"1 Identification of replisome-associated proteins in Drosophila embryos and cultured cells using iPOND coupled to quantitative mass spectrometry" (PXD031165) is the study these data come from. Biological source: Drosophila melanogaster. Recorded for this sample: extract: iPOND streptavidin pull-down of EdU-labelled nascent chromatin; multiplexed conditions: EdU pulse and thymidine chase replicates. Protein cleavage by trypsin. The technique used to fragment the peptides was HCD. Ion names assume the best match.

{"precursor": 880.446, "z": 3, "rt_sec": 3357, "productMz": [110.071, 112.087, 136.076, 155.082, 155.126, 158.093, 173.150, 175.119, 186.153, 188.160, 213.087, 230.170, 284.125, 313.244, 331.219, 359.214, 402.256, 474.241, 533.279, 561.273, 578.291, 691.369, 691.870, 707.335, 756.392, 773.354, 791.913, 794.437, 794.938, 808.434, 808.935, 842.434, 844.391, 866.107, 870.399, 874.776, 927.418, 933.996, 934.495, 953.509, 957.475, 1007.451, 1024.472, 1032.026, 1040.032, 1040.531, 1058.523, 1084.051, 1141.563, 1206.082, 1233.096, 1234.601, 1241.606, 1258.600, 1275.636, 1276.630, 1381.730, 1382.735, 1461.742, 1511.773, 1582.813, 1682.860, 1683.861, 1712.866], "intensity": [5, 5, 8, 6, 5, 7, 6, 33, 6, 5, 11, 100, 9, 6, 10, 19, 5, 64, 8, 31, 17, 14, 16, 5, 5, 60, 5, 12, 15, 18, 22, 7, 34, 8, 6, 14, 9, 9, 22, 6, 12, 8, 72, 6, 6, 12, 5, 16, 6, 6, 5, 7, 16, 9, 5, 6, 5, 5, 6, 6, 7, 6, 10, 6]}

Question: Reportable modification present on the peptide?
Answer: Yes, this peptide carries a TMT 6/10/11-plex tag on the N-terminus and a TMT 6/10/11-plex tag on K11.

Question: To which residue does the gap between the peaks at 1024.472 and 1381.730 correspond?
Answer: Measured gap 357.258 versus residue mass 357.258: a match to lysine (K) with a TMT 6/10/11-plex tag.

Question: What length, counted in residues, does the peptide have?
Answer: Length: 21 residues.

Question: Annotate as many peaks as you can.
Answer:
- 112.087: immonium R-NH3
- 136.076: immonium Y
- 155.082: int. PG
- 158.093: y1-NH3
- 175.119: y1
- 213.087: int. PD
- 230.170: cleaved tag
- 284.125: int. PDA
- 331.219: a1
- 359.214: b1
- 474.241: b2
- 533.279: a3
- 561.273: b3
- 578.291: y6
- 691.369: y11++
- 691.870: y11++ isotope
- 707.335: y7
- 773.354: b5
- 808.434: b11++
- 808.935: b11++ isotope
- 844.391: b6
- 870.399: y8
- 874.776: precursor-NH3+++
- 927.418: y9
- 933.996: y16++
- 957.475: b7
- 1007.451: y10-NH3
- 1024.472: y10
- 1040.032: y18++
- 1040.531: y18++ isotope
- 1058.523: b8
- 1258.600: b10
- 1381.730: y11
- 1382.735: y11 isotope
- 1682.860: y14
- 1683.861: y14 isotope

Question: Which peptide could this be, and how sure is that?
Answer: [TMT6plex]-EDSPDALTAEK[TMT6plex]PGYETGSSAR
ID confidence: firm
Competing matches: none in contention

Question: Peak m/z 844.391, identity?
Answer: The annotation at m/z 844.391 is b6, which stands for the first 6 residues (EDSPDA), charge 1+.